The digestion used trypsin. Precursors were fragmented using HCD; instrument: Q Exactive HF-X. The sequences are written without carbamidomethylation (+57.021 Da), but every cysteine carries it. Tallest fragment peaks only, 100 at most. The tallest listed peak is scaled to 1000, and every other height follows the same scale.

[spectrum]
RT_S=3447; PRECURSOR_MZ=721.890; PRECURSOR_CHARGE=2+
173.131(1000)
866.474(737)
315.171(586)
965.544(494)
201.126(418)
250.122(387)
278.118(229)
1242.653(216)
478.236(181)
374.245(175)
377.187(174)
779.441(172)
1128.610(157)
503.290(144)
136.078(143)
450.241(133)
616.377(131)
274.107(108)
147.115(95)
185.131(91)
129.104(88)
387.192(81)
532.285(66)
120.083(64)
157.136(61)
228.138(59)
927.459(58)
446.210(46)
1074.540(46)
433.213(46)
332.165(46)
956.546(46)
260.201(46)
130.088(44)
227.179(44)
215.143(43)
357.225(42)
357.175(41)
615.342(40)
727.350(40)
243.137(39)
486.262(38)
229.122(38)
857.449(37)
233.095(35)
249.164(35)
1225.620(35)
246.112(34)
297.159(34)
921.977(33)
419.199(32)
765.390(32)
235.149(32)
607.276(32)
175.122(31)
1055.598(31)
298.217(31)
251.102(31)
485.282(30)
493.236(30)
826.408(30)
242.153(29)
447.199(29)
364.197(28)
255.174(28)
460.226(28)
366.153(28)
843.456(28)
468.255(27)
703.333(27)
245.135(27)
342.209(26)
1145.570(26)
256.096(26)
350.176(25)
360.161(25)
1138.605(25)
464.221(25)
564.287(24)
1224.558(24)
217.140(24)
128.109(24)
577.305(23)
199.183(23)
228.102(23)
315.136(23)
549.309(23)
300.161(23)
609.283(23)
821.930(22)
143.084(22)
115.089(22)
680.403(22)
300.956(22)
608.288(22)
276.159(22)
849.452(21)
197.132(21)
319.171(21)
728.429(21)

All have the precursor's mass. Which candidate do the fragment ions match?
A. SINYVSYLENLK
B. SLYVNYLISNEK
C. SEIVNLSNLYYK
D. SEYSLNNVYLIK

SINYVSYLENLK, choice A. For the b and y ions, the match counts are 14 for A, 6 for B, 2 for C and 2 for D.

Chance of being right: 99%
Assigned peaks: 129.104 y1-H2O, 130.088 y1-NH3, 136.078 imm(Y), 147.115 y1, 173.131 a2, 201.126 b2, 215.143 internal-LE-CO, 228.138 internal-IN, 243.137 internal-LE, 250.122 internal-NY-CO, 260.201 y2, 278.118 internal-NY, 297.159 b3-H2O, 315.171 b3, 332.165 internal-YVS-H2O, 350.176 internal-YVS, 374.245 y3, 377.187 internal-NYV, 450.241 a4, 460.226 b4-H2O, 464.221 internal-NYVS, 478.236 b4, 485.282 y4-H2O, 486.262 y4-NH3, 493.236 internal-SYLE, 503.290 y4, 549.309 a5, 577.305 b5, 616.377 y5, 779.441 y6, 849.452 y7-NH3, 866.474 y7, 965.544 y8, 1128.610 y9, 1225.620 y10-NH3, 1242.653 y10
Another precursor seems to contribute: LALAFTVYYPER (2+, m/z 721.90): 175.122 y1, 185.131 b2, 298.217 b3, 564.287 y4, 727.350 y5, 1074.540 y8